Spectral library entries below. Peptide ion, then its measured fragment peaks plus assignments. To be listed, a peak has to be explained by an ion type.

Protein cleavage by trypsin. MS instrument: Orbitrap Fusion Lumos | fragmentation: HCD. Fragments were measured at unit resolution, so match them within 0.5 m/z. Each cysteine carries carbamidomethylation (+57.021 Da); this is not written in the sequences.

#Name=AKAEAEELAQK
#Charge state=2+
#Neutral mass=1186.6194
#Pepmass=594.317
183.17 = 5 (b2-17)
200.17 = 26 (b2)
253.21 = 5 (b3-18)
257.21 = 4 (y2-18)
258.17 = 8 (y2-17)
271.18 = 8 (b3)
275.22 = 7 (y2)
329.20 = 4 (y3-17)
346.25 = 13 (y3)
372.21 = 3 (a4)
400.26 = 5 (b4)
442.33 = 3 (y4-17)
443.29 = 4 (a5)
459.39 = 11 (y4)
471.33 = 3 (b5)
559.05 = 31 (y10(2+))
588.46 = 8 (y5)
600.36 = 3 (b6)
717.41 = 11 (y6)
718.41 = 3 (y6 isotope)
729.41 = 6 (b7)
788.48 = 27 (y7)
789.44 = 10 (y7 isotope)
842.50 = 10 (b8)
843.47 = 4 (b8 isotope)
899.53 = 5 (y8-18)
913.55 = 7 (b9)
914.51 = 3 (b9 isotope)
917.51 = 30 (y8)
918.49 = 14 (y8 isotope)
970.54 = 3 (y9-18)
971.51 = 5 (y9-17)
972.45 = 2 (y9-17 isotope)
988.54 = 100 (y9)
989.53 = 49 (y9 isotope)
1041.60 = 3 (b10)
//
Probability: 0.99

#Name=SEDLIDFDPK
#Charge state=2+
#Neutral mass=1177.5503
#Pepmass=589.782
189.07 = 53 (a2)
199.16 = 6 (b2-18)
217.12 = 31 (b2)
226.19 = 12 (y2-18)
244.21 = 100 (y2)
304.22 = 7 (a3)
314.11 = 9 (b3-18)
332.15 = 77 (b3)
342.22 = 10 (y3-17)
359.21 = 7 (y3)
417.30 = 27 (a4)
427.29 = 5 (b4-18)
445.29 = 15 (b4)
506.35 = 17 (y4)
507.49 = 5 (y4 isotope)
530.35 = 19 (a5)
621.33 = 38 (y5)
622.31 = 13 (y5 isotope)
734.44 = 43 (y6)
735.46 = 16 (y6 isotope)
847.48 = 15 (y7)
848.52 = 9 (y7 isotope)
935.51 = 5 (b8)
945.45 = 5 (y8-17)
962.52 = 64 (y8)
963.58 = 27 (y8 isotope)
//
Probability: 0.99

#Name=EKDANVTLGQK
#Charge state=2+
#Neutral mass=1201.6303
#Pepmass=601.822
240.13 = 51 (b2-18)
257.18 = 5 (y2-18)
258.15 = 11 (b2)
315.19 = 7 (y3-17)
332.22 = 29 (y3)
355.20 = 17 (b3-18)
373.18 = 16 (b3)
426.21 = 8 (b4-18)
445.26 = 18 (y4)
537.49 = 26 (y10(2+))
540.26 = 14 (b5-18)
546.37 = 57 (y5)
547.36 = 13 (y5 isotope)
558.30 = 11 (b5)
593.07 = 87 (prec-18(2+))
639.39 = 8 (b6-18)
645.41 = 31 (y6)
646.43 = 12 (y6 isotope)
742.46 = 6 (y7-17)
759.45 = 33 (y7)
760.55 = 13 (y7 isotope)
813.48 = 7 (y8-17)
830.55 = 31 (y8)
831.49 = 14 (y8 isotope)
927.53 = 6 (y9-18)
928.52 = 10 (b9)
929.49 = 7 (b9 isotope)
945.58 = 100 (y9)
946.55 = 41 (y9 isotope)
//
Probability: 0.99